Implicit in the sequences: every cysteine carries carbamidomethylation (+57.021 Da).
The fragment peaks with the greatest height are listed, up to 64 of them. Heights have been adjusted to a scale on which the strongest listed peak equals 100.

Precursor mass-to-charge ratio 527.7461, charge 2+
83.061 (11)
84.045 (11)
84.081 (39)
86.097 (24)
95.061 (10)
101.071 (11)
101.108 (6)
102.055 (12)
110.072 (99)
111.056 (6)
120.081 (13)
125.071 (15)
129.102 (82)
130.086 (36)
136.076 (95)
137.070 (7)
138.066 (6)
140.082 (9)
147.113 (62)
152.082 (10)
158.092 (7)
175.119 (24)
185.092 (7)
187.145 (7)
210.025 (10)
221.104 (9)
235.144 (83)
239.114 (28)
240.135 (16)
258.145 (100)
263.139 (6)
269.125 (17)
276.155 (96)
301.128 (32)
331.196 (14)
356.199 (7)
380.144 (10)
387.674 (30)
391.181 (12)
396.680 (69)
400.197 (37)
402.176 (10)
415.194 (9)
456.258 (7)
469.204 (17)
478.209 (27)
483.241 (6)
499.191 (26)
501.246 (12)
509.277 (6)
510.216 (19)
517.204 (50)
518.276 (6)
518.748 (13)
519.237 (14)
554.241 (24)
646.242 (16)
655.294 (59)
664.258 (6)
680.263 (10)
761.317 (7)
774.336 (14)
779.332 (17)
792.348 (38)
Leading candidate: VYHTYDEK
Probability correct: 0.99
Other contenders: none in contention
Explained intensity: 79% | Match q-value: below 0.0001 | Protein: Lactase/phlorizin hydrolase (Lct, F8VPT3) | Protein positions: 1107-1114 | Measured neutral mass: 1053.478 Da
Fragment annotation: y1 147.11, y2 276.16, y3 391.18, y4 554.24, y5 655.29, y6 792.35, y6^2+ 396.68, y7^2+ 478.21, b2 263.14, b3 400.20, b4 501.25, b6 779.33, y1-H2O 129.10, y1-NH3 130.09, y2-H2O 258.15, y6-H2O 774.34, y6-H2O^2+ 387.67, y7-H2O^2+ 469.20, b4-H2O 483.24, b6-H2O 761.32, a2 235.14, parent-H2O^2+ 518.75, parent-NH3^2+ 519.24, int. HT-H2O 221.10, int. HT 239.11, int. YH 301.13, int. TYD 380.14, int. YHT 402.18, int. HTYD 517.20, Imm-E-H2O 84.05, Imm-K-NH3 84.08, Imm-K 101.11, Imm-E 102.06, Imm-H 110.07, Imm-Y 136.08

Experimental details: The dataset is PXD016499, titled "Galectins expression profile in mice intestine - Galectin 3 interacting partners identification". Organism(s): Mus musculus. Sample details: strain: C57BL/6; material: jejunum enterocytes. Enzyme: trypsin. Fragmentation mode: HCD.